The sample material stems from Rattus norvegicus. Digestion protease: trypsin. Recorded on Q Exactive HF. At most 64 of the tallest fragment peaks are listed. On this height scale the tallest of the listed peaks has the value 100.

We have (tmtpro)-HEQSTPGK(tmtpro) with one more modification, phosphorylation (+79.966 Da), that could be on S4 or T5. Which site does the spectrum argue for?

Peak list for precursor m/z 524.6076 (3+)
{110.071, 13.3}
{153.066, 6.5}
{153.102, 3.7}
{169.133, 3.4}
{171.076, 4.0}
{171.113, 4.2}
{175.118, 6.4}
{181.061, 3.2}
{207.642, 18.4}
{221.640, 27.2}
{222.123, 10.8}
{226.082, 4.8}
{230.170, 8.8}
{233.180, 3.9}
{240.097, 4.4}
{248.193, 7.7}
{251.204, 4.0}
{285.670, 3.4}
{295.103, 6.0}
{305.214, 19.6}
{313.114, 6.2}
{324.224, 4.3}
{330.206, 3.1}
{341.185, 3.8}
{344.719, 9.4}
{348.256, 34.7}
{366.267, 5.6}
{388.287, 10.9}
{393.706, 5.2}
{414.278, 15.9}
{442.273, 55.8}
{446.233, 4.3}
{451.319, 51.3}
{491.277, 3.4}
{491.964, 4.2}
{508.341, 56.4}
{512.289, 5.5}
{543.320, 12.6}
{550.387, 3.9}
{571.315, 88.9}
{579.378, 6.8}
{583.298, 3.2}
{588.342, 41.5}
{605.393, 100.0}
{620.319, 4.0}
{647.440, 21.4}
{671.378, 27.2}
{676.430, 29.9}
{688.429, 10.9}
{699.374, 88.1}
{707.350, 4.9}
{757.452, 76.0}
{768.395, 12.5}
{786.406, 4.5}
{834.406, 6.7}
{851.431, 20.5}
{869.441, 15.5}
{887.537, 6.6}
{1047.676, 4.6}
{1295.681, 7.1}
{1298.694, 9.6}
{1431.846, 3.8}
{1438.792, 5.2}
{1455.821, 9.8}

On the basis of b(4)++ at 393.706 and b(4)+ at 786.406, the site that fits is T5, not S4. Localized to T5: (tmtpro)-HEQST(ph)PGK(tmtpro).

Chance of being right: 95%
Marked peaks:
110.071	imm H
221.640	b(1)++
305.214	whole tag
341.185	b(3)-H2O++
344.719	y(4)-H3PO4++
393.706	b(4)++
414.278	a(1)+
442.273	b(1)+
451.319	y(1)+
508.341	y(2)+
543.320	a(2)+
571.315	b(2)+
605.393	y(3)+
671.378	a(3)+
688.429	y(4)-H3PO4+
699.374	b(3)+
768.395	b(4)-H2O+
786.406	b(4)+
869.441	b(5)-H3PO4+